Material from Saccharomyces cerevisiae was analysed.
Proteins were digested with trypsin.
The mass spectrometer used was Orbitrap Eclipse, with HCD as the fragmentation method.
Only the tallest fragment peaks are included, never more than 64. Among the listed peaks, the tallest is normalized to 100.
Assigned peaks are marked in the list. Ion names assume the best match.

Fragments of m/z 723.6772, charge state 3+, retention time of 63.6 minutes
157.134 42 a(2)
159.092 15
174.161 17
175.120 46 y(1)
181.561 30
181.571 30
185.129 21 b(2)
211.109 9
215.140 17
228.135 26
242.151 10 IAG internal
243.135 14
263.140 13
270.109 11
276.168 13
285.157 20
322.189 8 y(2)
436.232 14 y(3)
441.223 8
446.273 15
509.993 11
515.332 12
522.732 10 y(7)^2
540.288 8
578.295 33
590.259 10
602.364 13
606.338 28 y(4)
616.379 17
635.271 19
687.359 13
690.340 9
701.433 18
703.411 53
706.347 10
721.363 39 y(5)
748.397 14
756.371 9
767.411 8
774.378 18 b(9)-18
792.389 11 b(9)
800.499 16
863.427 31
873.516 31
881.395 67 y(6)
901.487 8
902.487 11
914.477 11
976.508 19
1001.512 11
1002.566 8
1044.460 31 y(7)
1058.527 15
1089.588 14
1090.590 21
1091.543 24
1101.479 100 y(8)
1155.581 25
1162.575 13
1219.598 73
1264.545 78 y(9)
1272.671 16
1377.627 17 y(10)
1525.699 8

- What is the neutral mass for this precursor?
  The neutral mass is 2168.010 Da, from (m/z − 1.00728) × 3.

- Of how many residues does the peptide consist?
  Peptide length = 19 residues.

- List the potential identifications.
  * AIAGSGSTFIYGYC[+57.0215]DK[+42.0106]NFR, probability 0.99

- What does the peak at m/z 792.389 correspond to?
  m/z 792.389 is assigned as b(9), that is, the first 9 residues (AIAGSGSTF), charge 1+.